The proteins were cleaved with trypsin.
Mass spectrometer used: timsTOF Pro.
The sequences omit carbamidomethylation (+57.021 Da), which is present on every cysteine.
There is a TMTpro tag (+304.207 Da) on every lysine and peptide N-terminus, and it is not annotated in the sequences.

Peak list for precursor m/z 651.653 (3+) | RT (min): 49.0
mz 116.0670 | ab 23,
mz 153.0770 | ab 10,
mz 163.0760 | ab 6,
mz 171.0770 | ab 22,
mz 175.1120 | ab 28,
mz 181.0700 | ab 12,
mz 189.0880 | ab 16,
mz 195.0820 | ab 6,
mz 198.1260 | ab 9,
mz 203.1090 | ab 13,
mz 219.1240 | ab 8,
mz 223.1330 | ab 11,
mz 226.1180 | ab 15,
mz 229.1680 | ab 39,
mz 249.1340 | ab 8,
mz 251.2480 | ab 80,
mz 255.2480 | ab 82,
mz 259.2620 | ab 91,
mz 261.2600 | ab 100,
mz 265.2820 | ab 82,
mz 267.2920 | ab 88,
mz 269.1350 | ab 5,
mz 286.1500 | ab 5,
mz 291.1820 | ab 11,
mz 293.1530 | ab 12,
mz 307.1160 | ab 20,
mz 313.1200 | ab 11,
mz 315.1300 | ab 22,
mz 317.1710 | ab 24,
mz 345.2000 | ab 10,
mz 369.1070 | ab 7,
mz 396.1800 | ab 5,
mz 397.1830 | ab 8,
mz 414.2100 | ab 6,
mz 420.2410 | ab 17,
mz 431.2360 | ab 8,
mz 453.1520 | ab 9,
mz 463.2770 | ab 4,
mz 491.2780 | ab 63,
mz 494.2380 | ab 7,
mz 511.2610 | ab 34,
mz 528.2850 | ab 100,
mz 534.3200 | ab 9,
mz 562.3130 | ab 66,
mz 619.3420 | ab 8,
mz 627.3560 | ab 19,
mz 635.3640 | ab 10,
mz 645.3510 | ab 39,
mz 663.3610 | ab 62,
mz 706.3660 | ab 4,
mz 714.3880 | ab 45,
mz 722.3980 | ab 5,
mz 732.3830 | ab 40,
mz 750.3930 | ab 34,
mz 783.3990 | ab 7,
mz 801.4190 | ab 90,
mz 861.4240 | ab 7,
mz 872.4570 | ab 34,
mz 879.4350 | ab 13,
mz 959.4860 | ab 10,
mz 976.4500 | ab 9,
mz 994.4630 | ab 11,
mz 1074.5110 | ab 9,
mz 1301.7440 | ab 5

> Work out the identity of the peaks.
internal TS-18 171.0770
internal TS 189.0880
internal PQ 226.1180
y2-17 286.1500
y3-17 414.2100
b1 420.2410
y3 431.2360
b2 491.2780
y4-17 511.2610
y4 528.2850
a3 534.3200
b3 562.3130
y5 627.3560
a4 635.3640
b4-18 645.3510
b4 663.3610
y6 714.3880
a5 722.3980
b5-18 732.3830
b5 750.3930
y7 801.4190
b6-18 861.4240
y8 872.4570
b6 879.4350
y9 959.4860
b7-18 976.4500
b7 994.4630
y10 1074.5110

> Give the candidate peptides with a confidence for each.
DAATSEDSASSVPQQR [secure, 99%]

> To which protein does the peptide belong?
TP53-binding protein 1 (Tp53bp1, A0A9J7G6Z8), residues 1102 to 1117; number of other genes with the same peptide: 3.

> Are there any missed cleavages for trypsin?
No missed cleavages.